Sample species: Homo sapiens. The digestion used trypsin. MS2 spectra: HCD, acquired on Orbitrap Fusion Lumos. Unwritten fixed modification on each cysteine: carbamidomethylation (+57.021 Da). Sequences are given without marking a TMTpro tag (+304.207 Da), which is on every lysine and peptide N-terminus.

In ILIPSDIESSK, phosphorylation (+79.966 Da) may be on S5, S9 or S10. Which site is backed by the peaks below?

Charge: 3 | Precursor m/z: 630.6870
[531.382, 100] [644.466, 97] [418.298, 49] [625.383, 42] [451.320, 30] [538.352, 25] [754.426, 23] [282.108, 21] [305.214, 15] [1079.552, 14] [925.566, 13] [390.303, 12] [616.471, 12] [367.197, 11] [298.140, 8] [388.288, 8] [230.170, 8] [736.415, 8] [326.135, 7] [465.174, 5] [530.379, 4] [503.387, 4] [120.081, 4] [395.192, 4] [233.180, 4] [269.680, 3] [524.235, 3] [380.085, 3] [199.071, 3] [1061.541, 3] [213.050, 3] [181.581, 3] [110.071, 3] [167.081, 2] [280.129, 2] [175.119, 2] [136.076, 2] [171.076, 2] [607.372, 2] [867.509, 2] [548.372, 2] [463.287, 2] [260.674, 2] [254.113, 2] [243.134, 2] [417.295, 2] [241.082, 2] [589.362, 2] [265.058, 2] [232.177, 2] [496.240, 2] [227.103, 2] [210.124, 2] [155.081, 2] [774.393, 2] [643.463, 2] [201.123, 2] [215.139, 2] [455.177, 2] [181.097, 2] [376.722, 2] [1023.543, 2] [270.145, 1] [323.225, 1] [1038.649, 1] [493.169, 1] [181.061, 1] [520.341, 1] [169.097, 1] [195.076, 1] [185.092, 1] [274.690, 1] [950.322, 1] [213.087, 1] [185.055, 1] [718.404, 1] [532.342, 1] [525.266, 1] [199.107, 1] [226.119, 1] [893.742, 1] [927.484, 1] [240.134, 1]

On the basis of y3 at 625.383, y4 at 754.426 and y5 at 867.509, the site that fits is S5, not S9. y2 at 538.352, y3 at 625.383 and y4 at 754.426 will fit S5 but will not fit S10. The modified site is S5, giving ILIPS(ph)DIESSK.

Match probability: 0.99
Matched peaks: y1 451.320; y2 538.352; y2 2+ 269.680; y3 625.383; y4 754.426; y5 867.509; b1 418.298; b2 531.382; b3 644.466; b6 1023.543; y2-H2O 520.341; y2-H2O 2+ 260.674; y3-H2O 607.372; y4-H2O 736.415; b6-H3PO4 925.566; b7-H3PO4 1038.649; a1 390.303; a2 503.387; a3 616.471; IE-CO internal 215.139; IE internal 243.134; PS(ph) internal 265.058; PS(ph)D internal 380.085; IPS(ph)D internal 493.169; tag ion 305.214